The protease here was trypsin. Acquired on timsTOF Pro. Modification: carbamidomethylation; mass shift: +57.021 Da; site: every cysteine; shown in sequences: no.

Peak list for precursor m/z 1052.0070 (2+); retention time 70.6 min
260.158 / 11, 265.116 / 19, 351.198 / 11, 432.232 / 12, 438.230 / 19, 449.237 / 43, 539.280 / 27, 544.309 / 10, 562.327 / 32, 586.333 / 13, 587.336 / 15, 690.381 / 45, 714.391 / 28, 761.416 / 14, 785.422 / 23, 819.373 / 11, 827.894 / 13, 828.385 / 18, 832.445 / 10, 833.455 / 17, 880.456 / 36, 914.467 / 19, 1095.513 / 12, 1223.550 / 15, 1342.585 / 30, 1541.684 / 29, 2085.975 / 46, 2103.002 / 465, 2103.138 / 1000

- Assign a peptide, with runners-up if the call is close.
  YTLAIQAADM(ox)EGNGLTSFGK (confidence 99%)

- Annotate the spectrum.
  265.116,b(2)
351.198,y(3)
438.230,y(4)
449.237,b(4)
539.280,y(5)
544.309,b(5)-18
562.327,b(5)
690.381,b(6)
761.416,b(7)
819.373,y(16)-17^2
827.894,y(16)^2
832.445,b(8)
880.456,y(9)
1223.550,b(11)
1342.585,y(13)
1541.684,y(15)
2103.002,precursor

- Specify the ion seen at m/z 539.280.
  The peak at m/z 539.280 is y(5): the last 5 residues (TSFGK), charge 1+.

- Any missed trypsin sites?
  No site was missed.

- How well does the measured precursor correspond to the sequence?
  By calculation the m/z is 1052.0068, which means an error of +0.2 ppm.

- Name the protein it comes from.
  Cadherin-1 (A0A8C7QRC8, Oncorhynchus mykiss), residues 656 to 675 (shared; other genes: 13).